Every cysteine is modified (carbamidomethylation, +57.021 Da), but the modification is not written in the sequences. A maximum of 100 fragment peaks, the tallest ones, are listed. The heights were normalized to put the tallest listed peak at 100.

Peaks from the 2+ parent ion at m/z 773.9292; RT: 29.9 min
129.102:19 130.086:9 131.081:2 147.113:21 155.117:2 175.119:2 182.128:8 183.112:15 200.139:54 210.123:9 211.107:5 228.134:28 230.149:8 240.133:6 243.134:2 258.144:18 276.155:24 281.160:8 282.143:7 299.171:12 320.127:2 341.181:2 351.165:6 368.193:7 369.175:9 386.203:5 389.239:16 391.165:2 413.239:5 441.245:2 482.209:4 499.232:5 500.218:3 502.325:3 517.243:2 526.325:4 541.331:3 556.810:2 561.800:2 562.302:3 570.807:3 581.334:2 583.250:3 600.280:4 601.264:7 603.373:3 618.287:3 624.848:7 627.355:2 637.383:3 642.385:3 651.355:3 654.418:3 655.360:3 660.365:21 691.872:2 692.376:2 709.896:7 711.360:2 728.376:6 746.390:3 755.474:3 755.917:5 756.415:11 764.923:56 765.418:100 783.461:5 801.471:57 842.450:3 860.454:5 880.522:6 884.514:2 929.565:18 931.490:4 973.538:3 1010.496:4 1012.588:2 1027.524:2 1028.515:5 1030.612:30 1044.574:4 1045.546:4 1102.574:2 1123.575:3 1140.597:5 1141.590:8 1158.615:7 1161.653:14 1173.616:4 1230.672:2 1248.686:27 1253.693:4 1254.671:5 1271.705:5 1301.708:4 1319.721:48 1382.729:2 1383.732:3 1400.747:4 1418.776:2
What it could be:
  QVASMTKPTTIIEK	99%
Chemical formula: C67H119N17O22S
Monoisotopic mass: 1545.8436 Da
Mass error: +0.1 ppm
Share of listed intensity explained: 84%
Bonds covered: 12 of 13
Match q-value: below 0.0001
Observed mass: 1545.844 Da
Stretches of unproven order: P8-T9
Fragment matches: precursor-17^2 = 765.418, y7 = 801.471, precursor-18^2 = 764.923, a2 = 200.139, y12 = 1319.721, y9 = 1030.612, b2 = 228.134, y11 = 1248.686, y2 = 276.155, y1 = 147.113, y12^2 = 660.365, y1-18 = 129.102, y2-18 = 258.144, y8 = 929.565, y3 = 389.239, y10 = 1161.653, b3 = 299.171, b2-18 = 210.123, y1-17 = 130.086, b4-17 = 369.175, b3-18 = 281.160, b11-17 = 1141.590, internal-TK = 230.149, b6-17 = 601.264, y13^2 = 709.896, y11^2 = 624.848, b11 = 1158.615, b3-17 = 282.143, b4-18 = 368.193, b7-18 = 728.376, b4 = 386.203, internal-PTTI = 413.239, b12 = 1271.705, y7-18 = 783.461, b11-18 = 1140.597, b10-17 = 1028.515, b12-17 = 1254.671, b5-18 = 499.232, b2-17 = 211.107, b6-18 = 600.280, y12-18 = 1301.708, internal-PTTII = 526.325, b12-18 = 1253.693, b13 = 1400.747, b11-18^2 = 570.807, y4 = 502.325, b7 = 746.390, internal-PTTIIE = 655.360, b6 = 618.287, y5 = 603.373, y12-18^2 = 651.355, b5-17 = 500.218, internal-ASMT = 391.165, b5 = 517.243, b12-18^2 = 627.355, internal-IE = 243.134, y11-18 = 1230.672, y10^2 = 581.334, b13-18^2+i = 692.376, b10-18 = 1027.524, b13-18^2 = 691.872, b13-18 = 1382.729, internal-SMT = 320.127

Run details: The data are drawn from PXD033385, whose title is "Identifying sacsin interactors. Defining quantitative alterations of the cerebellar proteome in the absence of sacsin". The study covers Homo sapiens and Mus musculus. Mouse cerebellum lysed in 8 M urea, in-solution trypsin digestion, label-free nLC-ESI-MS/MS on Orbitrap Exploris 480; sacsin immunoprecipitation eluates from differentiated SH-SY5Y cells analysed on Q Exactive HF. Recorded for this sample: strain: C57BL/6; material: cerebellum; genotype: wild type; extract: whole tissue lysate (8 M urea); method: Orbitrap Exploris 480. The protease used was trypsin. Fragmentation: HCD.